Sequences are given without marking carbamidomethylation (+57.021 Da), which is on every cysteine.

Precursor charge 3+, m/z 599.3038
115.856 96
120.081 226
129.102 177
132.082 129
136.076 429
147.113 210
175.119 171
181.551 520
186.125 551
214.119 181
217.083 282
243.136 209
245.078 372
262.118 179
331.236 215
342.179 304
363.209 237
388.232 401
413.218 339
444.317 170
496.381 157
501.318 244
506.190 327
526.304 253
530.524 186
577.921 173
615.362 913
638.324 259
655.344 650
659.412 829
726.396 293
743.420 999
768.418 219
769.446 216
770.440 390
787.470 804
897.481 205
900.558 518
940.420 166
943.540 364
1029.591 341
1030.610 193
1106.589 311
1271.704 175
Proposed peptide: DEFNIAYSLQNINVR
Conf.: 0.99
Modifications: none
Elemental formula: C79H122N22O26
Calculated monoisotopic mass: 1794.8901 Da
Share of listed intensity explained: 38%
Order not fixed by the main ion series: D1-E2, F3-N4, I5-A6, N13-V14
Fragment ions: [(175.119, "y1"), (388.232, "y3"), (501.318, "y4"), (615.362, "y5"), (743.420, "y6"), (943.540, "y8"), (1106.589, "y9"), (245.078, "b2"), (506.190, "b4"), (940.420, "b8"), (726.396, "y6-NH3"), (217.083, "a2"), (120.081, "imm F"), (136.076, "imm Y")]
Apparently also in the isolation window: NVQALEIELQSQLALK (3+), giving y1 147.113, b2 214.119, y3 331.236, b3 342.179, b4 413.218, y4 444.317, b5 526.304, b6 655.344, y6 659.412, y7 787.470, y8 900.558

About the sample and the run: The sample analysed here came from Lepeophtheirus salmonis. The study characterises major vault protein paralogues in the salmon louse and their expression across tissues. A single gel band at about 100 kDa from cement of adult female lice was analysed by proteomics to identify the protein. The sample: material: cement (egg string material); time: adult female; extract: SDS-PAGE gel band at 100 kDa. enzyme=trypsin. Which instrument and fragmentation? Orbitrap Eclipse and HCD.